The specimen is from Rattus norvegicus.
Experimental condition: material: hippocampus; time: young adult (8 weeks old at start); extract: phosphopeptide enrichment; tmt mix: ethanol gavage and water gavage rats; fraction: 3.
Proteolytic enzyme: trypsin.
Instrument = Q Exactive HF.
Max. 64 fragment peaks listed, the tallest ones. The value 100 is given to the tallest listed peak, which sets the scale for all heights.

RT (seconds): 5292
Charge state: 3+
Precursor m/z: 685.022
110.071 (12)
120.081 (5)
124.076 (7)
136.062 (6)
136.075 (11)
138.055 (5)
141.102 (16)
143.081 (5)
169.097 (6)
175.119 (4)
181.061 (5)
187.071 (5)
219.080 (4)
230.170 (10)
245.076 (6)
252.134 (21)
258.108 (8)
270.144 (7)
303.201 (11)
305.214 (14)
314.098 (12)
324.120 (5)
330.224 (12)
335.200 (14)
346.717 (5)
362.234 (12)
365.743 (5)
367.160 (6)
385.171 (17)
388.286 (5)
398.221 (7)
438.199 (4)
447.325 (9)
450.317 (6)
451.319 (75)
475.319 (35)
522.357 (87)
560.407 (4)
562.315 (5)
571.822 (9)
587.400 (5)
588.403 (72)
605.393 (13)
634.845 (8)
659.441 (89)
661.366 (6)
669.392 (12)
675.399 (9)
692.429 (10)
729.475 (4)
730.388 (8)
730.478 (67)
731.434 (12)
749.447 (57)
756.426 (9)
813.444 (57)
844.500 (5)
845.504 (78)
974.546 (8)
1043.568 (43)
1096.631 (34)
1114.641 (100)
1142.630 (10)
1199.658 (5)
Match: [+304.2071]-GILAADES[+79.9663]VGSM[+15.9949]AK[+304.2071] 0.99
Modifications: a TMTpro tag on the N-terminus, phosphorylation on S8, oxidation on M12 and a TMTpro tag on K14 | Intensity explained: 68% | Backbone bonds with an ion: 12 of 13 | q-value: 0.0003 | Protein's organism: Rattus norvegicus | Order taken from the database: S8-V9
Annotated peaks: {"y(1)+": 451.319, "y(2)+": 522.357, "y(3)+": 669.392, "y(3)++": 335.200, "y(4)+": 756.426, "y(5)+": 813.444, "b(1)+": 362.234, "b(2)+": 475.319, "b(3)+": 588.403, "b(4)+": 659.441, "b(5)+": 730.478, "b(6)+": 845.504, "b(7)+": 974.546, "y(3)-CH4SO+": 605.393, "y(3)-CH4SO++": 303.201, "y(4)-CH4SO+": 692.429, "y(5)-CH4SO+": 749.447, "y(5)-H2O++": 398.221, "b(8)-H3PO4+": 1043.568, "b(9)-H3PO4+": 1142.630, "b(10)-H3PO4+": 1199.658, "a(2)+": 447.325, "a(3)+": 560.407, "int. AA": 143.081, "int. AD": 187.071, "int. M[+15.9949]A": 219.080, "int. DE": 245.076, "int. AAD": 258.108, "whole tag": 305.214}